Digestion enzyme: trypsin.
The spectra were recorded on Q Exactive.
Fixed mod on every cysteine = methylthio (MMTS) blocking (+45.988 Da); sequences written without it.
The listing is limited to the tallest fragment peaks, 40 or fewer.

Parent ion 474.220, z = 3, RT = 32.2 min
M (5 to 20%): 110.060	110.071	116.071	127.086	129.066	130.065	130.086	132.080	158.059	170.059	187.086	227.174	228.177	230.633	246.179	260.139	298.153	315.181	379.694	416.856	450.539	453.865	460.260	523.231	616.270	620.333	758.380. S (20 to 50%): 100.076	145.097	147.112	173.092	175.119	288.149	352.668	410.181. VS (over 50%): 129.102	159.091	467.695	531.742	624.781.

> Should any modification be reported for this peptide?
None to report.

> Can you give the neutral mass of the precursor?
Neutral mass = 3 × (m/z − 1.00728) = 1419.638 Da.

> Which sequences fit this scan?
ATWKDDEDRER
Estimated probability: 0.99
Other possibilities: n/a

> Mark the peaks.
145.097,a2
159.091,immonium W
173.092,b2
175.119,y1
230.633,y3^2
288.149,y4^2
315.181,int(WK)
352.668,y5^2
410.181,y6^2
416.856,y9^3
450.539,y10^3
460.260,y3
467.695,y7^2
523.231,y8-NH3^2
531.742,y8^2
616.270,y9-NH3^2
624.781,y9^2